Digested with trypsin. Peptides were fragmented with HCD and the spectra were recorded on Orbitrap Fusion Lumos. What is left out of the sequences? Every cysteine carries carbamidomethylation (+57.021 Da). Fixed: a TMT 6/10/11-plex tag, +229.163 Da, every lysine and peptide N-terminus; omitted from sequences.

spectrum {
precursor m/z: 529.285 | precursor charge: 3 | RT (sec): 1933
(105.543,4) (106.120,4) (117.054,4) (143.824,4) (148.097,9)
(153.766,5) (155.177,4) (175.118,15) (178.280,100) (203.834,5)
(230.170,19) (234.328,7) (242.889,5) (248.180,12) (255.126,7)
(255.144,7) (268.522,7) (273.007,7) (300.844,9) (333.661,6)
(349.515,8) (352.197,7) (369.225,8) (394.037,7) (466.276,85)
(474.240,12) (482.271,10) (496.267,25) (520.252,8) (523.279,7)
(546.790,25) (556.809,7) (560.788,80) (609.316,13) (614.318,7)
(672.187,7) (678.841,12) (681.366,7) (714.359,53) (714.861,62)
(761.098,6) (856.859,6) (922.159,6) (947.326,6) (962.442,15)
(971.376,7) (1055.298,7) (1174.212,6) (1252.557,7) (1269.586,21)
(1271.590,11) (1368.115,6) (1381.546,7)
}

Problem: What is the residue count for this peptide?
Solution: The peptide has 9 residues.

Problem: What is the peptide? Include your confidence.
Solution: EDCKEPPPR
Confidence: almost certain
Competing matches: none close

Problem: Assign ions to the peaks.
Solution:
175.118	y1
230.170	tag ion
255.144	y2-NH3
352.197	y3-NH3
369.225	y3
466.276	y4
474.240	b2
496.267	b4++
523.279	parent-H2O+++
556.809	y7++
560.788	b5++
609.316	b6++
614.318	y8++

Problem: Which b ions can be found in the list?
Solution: b2, b4, b5 and b6.

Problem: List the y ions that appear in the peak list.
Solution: y1, y3, y4, y7 and y8.

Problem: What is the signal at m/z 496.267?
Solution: The peak at m/z 496.267 comes from b4++, that is, the first 4 residues (EDCK), charge 2+.